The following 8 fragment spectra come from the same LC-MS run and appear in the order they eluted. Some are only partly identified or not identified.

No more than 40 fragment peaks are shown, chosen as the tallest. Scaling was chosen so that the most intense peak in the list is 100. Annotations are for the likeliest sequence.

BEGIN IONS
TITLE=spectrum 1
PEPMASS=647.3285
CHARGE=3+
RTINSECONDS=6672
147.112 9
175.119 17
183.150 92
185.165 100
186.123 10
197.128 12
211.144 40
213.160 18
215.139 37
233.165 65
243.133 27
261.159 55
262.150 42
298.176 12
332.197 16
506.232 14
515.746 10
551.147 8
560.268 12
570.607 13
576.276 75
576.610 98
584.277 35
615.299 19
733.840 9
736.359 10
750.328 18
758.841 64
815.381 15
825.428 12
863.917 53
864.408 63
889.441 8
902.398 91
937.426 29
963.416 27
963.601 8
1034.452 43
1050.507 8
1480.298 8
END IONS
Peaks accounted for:
185.165 → a2
576.610 → y15(3+) 13C
902.398 → y8
576.276 → y15(3+)
758.841 → y13(2+)
863.917 → y15(2+)
262.150 → y2
584.277 → y10(2+)
750.328 → y13-NH3(2+)
213.160 → b2
175.119 → y1
815.381 → y14(2+)
298.176 → int(PLS)
560.268 → int(PLSFD)
515.746 → y9(2+)
Top hit: LVPLSFDHKPNNEGESR picked at isotope +1 (prob. 0.99)
PTMs: none | Matched intensity: 51% | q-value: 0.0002

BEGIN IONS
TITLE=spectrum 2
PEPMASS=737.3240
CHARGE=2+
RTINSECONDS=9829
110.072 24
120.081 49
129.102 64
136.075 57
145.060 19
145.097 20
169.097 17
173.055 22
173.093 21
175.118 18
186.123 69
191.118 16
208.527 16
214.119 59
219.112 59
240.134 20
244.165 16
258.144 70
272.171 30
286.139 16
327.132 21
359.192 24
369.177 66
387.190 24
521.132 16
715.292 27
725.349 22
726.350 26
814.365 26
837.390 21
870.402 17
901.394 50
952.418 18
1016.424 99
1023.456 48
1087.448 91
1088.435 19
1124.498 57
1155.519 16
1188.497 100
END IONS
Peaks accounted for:
1188.497 → y10
1016.424 → y8
1087.448 → y9
258.144 → a3
369.177 → b4-H2O
129.102 → y1-H2O
136.075 → Imm-Y
901.394 → y7
1023.456 → y9-CH4SO
715.292 → y5
814.365 → y6
359.192 → a4
387.190 → b4
173.055 → b2
173.093 → int(TA)
145.097 → int(TA-CO)
145.060 → a2
952.418 → y8-CH4SO
286.139 → b3
Top hit: N[Deamidated]GITADSVEEM[Oxidation]YK (prob. 0.98)
PTMs: deamidation on N1 and oxidation on M11 | Matched intensity: 59% | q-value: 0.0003

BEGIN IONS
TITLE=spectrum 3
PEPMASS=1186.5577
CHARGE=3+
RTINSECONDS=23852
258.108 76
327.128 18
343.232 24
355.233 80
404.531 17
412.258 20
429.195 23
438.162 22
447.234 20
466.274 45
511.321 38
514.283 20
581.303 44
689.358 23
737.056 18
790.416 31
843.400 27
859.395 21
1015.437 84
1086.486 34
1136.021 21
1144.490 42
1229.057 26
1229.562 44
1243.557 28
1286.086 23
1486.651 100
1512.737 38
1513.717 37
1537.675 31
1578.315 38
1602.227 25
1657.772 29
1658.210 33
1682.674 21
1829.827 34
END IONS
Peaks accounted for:
1486.651 → y12
1015.437 → y8
355.233 → b3
258.108 → int(QE)
466.274 → y3
581.303 → y4
1229.562 → y20(2+) 13C
1144.490 → y9
1086.486 → y18(2+)
1243.557 → y10
843.400 → y6
1229.057 → y20(2+)
1136.021 → y19(2+)
859.395 → b7
Top hit: LIQETNC[Carbamidomethyl]QLWVVEDQTINEVEGDFDDYKR picked at isotope +1 (prob. 0.85)
PTMs: carbamidomethylation on C7 | Matched intensity: 54% | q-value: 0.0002

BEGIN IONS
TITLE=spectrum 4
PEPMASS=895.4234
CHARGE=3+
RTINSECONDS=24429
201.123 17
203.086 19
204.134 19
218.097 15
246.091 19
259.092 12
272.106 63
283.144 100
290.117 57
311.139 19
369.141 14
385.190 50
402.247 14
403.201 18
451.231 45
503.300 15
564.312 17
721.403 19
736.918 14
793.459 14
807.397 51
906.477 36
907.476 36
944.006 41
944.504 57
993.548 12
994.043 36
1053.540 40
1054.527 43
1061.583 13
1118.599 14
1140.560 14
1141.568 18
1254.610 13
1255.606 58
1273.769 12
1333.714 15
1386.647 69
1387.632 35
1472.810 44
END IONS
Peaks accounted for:
246.091 → b2
721.403 → y6
204.134 → y2
218.097 → a2
503.300 → y4
1333.714 → y13
1118.599 → y11
1061.583 → y10
Top hit: NMLNNDDC[Carbamidomethyl]FILNTGPSGVFAWIGK picked at isotope +1 (prob. 0.30); alternatively NMLN[Deamidated]NDDC[Carbamidomethyl]FILNTGPSGVFAWIGK (prob. 0.20); alternatively NMLNN[Deamidated]DDC[Carbamidomethyl]FILNTGPSGVFAWIGK (prob. 0.20); alternatively NMLNNDDC[Carbamidomethyl]FILN[Deamidated]TGPSGVFAWIGK (prob. 0.15)
Either deamidation, or the instrument picked a heavier isotope.

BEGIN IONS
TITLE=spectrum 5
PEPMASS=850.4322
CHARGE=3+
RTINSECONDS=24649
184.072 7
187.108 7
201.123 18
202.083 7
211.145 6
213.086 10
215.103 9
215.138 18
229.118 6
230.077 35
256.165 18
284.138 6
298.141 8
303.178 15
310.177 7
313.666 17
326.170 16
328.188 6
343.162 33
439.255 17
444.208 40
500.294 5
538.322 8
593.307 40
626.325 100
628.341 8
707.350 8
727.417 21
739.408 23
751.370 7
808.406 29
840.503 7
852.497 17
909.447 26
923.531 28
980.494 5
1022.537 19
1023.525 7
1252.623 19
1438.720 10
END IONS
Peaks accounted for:
444.208 → b4
593.307 → y4
230.077 → b2
343.162 → b3
808.406 → y6
909.447 → y7
1252.623 → y10
1022.537 → y8
201.123 → int(VT)
215.138 → int(LT)
439.255 → int(PDII)
326.170 → int(PDI)
1438.720 → y12
213.086 → int(PD)
538.322 → int(PDIIV)
707.350 → y5
310.177 → y2
202.083 → a2
751.370 → b7-H2O
187.108 → int(SV)
284.138 → int(PW)
229.118 → int(DL)
Top hit: NDLTPDIIVESVTEITTNPWYK picked at isotope +1 (prob. 0.99)
PTMs: none | Matched intensity: 56% | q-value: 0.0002

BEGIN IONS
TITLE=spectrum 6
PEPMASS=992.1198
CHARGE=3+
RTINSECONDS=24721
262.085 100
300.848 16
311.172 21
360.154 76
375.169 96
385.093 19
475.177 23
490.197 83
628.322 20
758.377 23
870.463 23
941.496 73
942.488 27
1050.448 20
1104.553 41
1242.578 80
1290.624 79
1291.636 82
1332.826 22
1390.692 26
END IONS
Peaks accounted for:
262.085 → b2
375.169 → b3
490.197 → b4
1291.636 → y10 13C
1290.624 → y10
360.154 → int(DPF)
941.496 → y8
1104.553 → y9
870.463 → y7
311.172 → b3-CH4SO
628.322 → y5
Top hit: M[Oxidation]NLDPFDIFTDEEVWYALEC[Carbamidomethyl]AHLK picked at isotope +2 (prob. 0.90)
PTMs: oxidation on M1 and carbamidomethylation on C20 | Matched intensity: 73% | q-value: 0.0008

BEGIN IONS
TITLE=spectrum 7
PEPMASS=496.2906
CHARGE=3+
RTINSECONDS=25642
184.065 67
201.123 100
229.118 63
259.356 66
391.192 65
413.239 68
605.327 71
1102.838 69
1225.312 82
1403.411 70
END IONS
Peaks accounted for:
201.123 → a2
605.327 → y5
413.239 → b4
391.192 → y3
229.118 → b2
Top hit: DLALLIIETLTDR picked at isotope +1 (prob. 0.85)
PTMs: none | Matched intensity: 51% | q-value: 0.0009

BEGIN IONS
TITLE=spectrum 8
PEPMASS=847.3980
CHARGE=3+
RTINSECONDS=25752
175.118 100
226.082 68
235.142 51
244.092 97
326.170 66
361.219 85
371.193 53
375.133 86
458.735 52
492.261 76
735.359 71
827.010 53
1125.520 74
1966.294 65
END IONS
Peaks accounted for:
175.118 → y1
244.092 → b2
375.133 → b3
361.219 → y3
492.261 → y4
1125.520 → y9
735.359 → y6
226.082 → b2-H2O
371.193 → int(IQE)
Top hit: NEMVPMDLIQELFDQGWMSVR picked at isotope +2 (prob. 0.85); alternatively NEMVPMDLIQ[Deamidated]ELFDQGWMSVR picked at isotope +1 (prob. 0.05)
Either deamidation, or the instrument picked a heavier isotope.
PTMs: none | Matched intensity: 71% | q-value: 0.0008

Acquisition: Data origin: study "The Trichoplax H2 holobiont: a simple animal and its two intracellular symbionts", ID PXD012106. The sample derives from Trichoplax sp. H2. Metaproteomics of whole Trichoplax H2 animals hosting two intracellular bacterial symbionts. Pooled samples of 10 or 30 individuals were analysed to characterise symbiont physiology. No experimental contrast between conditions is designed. The sample: material: whole animals. Digestion was done with trypsin. The fragmentation method was HCD, and the measurements were made on Q Exactive.